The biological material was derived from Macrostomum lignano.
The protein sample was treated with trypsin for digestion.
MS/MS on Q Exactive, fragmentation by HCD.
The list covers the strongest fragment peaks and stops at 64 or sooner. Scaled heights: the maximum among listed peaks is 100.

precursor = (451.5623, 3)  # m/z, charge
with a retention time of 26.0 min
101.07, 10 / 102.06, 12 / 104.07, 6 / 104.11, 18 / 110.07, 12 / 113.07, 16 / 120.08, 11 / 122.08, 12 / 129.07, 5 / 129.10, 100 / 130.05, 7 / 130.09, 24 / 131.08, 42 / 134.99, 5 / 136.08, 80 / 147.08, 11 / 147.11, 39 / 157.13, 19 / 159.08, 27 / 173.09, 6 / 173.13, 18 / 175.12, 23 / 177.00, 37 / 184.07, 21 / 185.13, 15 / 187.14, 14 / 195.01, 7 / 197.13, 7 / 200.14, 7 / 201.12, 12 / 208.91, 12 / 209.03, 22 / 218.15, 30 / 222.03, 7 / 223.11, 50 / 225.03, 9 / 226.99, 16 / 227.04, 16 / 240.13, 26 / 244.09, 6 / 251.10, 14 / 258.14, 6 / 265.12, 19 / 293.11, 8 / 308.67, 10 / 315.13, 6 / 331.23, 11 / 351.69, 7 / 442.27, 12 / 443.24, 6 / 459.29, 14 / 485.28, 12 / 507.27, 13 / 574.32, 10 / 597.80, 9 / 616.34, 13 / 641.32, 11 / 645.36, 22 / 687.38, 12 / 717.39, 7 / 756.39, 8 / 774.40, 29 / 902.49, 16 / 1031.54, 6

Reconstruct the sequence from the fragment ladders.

Charge 3+ and m/z 451.5623 put the neutral mass of the precursor at 1351.665 Da.

From the C-terminus, the y series, with water plus one proton (19.018) as its origin:
y1 147.11: +128.09 = K
y2 218.15: +71.04 = A
y3 331.23: +113.08 = L/I
y4 459.29: +128.06 = Q
y5 574.32: +115.03 = D
y6 645.36: +71.04 = A
y7 774.40: +129.04 = E
y8 902.49: +128.09 = K
y9 1031.54: +129.05 = E
What is left from the last y ion to MH+: 321.13 = a gap, left open

From these steps alone: <321.13>EKEADQLAK. L = Leu or Ile.

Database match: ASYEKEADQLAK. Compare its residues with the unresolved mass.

321.13: ASY, 321.132 by calculation
Its calculated mass is 1351.662 Da, and the precursor gives 1351.665.

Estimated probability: 0.99
Interpreted peaks: 101.07 (Imm-Q); 102.06 (Imm-E); 129.10 (y1-H2O); 130.09 (y1-NH3); 131.08 (a2); 136.08 (Imm-Y); 147.11 (y1); 159.08 (b2); 200.14 (y2-H2O); 201.12 (y2-NH3); 218.15 (y2); 315.13 (int. ADQ); 331.23 (y3); 442.27 (y4-NH3); 443.24 (y8-NH3^2+); 459.29 (y4); 507.27 (y9-H2O^2+); 574.32 (y5); 597.80 (y10^2+); 641.32 (y11^2+); 645.36 (y6); 756.39 (y7-H2O); 774.40 (y7); 902.49 (y8); 1031.54 (y9)